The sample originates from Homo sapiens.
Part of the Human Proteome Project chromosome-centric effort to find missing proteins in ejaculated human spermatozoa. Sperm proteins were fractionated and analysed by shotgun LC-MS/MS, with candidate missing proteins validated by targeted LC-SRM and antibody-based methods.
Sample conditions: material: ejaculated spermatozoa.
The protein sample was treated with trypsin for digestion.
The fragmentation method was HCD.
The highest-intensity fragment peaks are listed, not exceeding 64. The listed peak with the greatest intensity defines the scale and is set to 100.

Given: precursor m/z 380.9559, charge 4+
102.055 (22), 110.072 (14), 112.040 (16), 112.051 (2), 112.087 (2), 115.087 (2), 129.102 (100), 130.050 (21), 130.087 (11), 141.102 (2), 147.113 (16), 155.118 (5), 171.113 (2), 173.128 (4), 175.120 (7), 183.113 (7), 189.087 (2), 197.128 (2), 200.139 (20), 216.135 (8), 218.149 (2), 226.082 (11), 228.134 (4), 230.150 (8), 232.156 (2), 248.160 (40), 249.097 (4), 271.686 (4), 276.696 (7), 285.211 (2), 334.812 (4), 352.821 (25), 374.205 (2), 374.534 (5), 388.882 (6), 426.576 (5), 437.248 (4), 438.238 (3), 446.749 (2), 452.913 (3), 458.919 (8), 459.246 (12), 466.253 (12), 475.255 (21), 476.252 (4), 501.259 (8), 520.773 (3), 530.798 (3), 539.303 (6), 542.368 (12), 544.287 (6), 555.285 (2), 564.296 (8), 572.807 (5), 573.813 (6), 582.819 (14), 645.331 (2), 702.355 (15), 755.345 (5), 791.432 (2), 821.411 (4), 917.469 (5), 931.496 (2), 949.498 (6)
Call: [Acetyl]-SNLSKGTGSRKDTK (99%)
Molecular formula: C61H109N21O24
Theoretical neutral mass: 1519.7954 Da
Explained intensity: 54%
Organism: Homo sapiens
Neutral mass: 1519.794 Da
Fragment ions:
| m/z | ion |
|---|---|
| 147.113 | y1 +K |
| 248.160 | y2 +T |
| 791.432 | y7 |
| 446.749 | y8++ +T |
| 949.498 | y9 +G |
| 475.255 | y9++ |
| 539.303 | y10++ +K |
| 582.819 | y11++ +S |
| 388.882 | y11+++ |
| 426.576 | y12+++ +L |
| 130.050 | b1 +[Acetyl]-S |
| 129.102 | y1-H2O |
| 130.087 | y1-NH3 |
| 230.150 | y2-H2O |
| 931.496 | y9-H2O |
| 466.253 | y9-H2O++ |
| 573.813 | y11-H2O++ |
| 226.082 | b2-H2O |
| 102.055 | a1 |
| 374.205 | internal-SKGT |
| 112.087 | imm R-NH3 |